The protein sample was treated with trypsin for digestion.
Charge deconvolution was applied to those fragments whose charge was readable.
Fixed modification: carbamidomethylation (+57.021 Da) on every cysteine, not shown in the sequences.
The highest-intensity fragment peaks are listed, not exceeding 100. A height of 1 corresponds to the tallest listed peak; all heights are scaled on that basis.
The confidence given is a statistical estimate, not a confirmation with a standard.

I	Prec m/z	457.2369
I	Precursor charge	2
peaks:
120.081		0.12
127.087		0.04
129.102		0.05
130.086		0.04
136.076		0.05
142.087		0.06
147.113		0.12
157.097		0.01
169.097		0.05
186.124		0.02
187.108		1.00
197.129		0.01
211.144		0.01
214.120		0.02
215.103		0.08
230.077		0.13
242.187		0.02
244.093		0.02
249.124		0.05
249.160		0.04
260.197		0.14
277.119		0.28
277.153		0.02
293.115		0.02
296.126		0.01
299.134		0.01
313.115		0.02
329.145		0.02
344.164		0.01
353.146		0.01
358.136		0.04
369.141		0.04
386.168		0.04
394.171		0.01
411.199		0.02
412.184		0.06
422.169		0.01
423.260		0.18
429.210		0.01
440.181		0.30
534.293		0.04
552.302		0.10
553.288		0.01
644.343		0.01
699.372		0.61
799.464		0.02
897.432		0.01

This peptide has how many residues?
7 residues long.

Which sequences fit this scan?
DVFEYLK (confidence 98%)

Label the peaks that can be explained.
120.081 [imm(F)] | 129.102 [y1-H2O] | 130.086 [y1-NH3] | 136.076 [imm(Y)] | 147.113 [y1] | 187.108 [a2] | 215.103 [b2] | 242.187 [y2-H2O] | 249.124 [internal FE-CO] | 249.160 [internal YL-CO] | 260.197 [y2] | 277.119 [internal FE] | 277.153 [internal YL] | 293.115 [internal EY] | 344.164 [b3-H2O] | 422.169 [internal FEY-H2O] | 423.260 [y3] | 440.181 [internal FEY] | 534.293 [y4-H2O] | 552.302 [y4] | 699.372 [y5]

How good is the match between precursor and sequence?
Expected m/z 457.2369; deviation 0.0 ppm.

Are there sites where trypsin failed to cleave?
It has none.